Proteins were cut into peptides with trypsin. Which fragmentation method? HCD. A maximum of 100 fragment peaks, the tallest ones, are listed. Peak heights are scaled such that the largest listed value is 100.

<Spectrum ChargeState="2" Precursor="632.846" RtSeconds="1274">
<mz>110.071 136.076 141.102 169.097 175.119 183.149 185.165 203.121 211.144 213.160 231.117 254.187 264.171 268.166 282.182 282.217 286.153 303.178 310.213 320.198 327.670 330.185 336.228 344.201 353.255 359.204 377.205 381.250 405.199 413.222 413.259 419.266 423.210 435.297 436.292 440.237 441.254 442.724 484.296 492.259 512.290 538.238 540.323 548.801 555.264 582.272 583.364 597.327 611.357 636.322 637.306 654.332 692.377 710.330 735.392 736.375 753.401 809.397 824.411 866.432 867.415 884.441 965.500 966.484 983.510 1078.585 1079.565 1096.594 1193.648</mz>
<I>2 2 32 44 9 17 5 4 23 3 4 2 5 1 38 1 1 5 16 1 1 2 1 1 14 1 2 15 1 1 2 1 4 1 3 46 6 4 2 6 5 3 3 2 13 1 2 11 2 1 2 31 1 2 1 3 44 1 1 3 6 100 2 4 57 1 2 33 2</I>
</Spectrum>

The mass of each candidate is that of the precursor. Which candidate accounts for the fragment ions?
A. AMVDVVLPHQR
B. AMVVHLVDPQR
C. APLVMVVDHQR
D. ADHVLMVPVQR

APLVMVVDHQR (C). A count of matched b and y ions gives 5 for A, 4 for B, 21 for C and 4 for D.

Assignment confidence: confident
Peak annotations:
* 110.071 = imm. H
* 141.102 = a2
* 169.097 = b2
* 175.119 = y1
* 183.149 = internal PL-28
* 185.165 = internal LV-28
* 203.121 = internal VM-28
* 211.144 = internal PL
* 213.160 = internal LV
* 231.117 = internal VM
* 254.187 = a3
* 264.171 = b3-18
* 282.182 = b3
* 286.153 = y2-17
* 303.178 = y2
* 310.213 = internal PLV
* 327.670 = y5^2
* 330.185 = internal VMV
* 344.201 = internal LVM
* 353.255 = a4
* 377.205 = y6^2
* 381.250 = b4
* 423.210 = y3-17
* 440.237 = y3
* 441.254 = internal PLVM
* 442.724 = y7^2
* 484.296 = a5
* 492.259 = y8^2
* 512.290 = b5
* 538.238 = y4-17
* 540.323 = internal PLVMV
* 548.801 = y9^2
* 555.264 = y4
* 583.364 = a6
* 597.327 = y10^2
* 611.357 = b6
* 636.322 = y5-18
* 637.306 = y5-17
* 654.332 = y5
* 735.392 = y6-18
* 736.375 = y6-17
* 753.401 = y6
* 866.432 = y7-18
* 867.415 = y7-17
* 884.441 = y7
* 965.500 = y8-18
* 966.484 = y8-17
* 983.510 = y8
* 1078.585 = y9-18
* 1079.565 = y9-17
* 1096.594 = y9
* 1193.648 = y10